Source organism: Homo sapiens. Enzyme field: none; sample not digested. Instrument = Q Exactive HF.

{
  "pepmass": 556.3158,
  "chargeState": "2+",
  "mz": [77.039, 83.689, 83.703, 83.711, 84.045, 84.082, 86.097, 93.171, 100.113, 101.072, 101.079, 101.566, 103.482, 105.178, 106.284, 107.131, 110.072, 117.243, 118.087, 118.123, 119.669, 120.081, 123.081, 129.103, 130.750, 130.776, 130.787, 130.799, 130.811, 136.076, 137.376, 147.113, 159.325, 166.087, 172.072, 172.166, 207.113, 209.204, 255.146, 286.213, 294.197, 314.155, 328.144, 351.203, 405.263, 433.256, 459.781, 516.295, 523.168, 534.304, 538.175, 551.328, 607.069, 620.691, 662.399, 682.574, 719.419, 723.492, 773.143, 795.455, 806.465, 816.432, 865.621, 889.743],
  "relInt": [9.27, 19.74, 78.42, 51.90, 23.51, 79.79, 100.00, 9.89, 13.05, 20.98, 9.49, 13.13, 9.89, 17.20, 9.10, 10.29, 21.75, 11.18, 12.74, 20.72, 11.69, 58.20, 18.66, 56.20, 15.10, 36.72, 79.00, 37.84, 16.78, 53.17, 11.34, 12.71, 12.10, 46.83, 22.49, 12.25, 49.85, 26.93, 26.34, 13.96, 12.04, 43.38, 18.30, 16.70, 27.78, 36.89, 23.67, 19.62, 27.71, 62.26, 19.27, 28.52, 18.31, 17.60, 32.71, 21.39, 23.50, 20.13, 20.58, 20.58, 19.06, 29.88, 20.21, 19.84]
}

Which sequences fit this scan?
RYITKGNLF, 0.99

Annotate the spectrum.
84.08 immonium K-NH3 | 86.10 immonium L/I | 120.08 immonium F | 136.08 immonium Y | 166.09 y1 | 405.26 a3 | 433.26 b3 | 516.30 b4-H2O | 534.30 b4 | 662.40 b5 | 719.42 b6 | 816.43 b7-NH3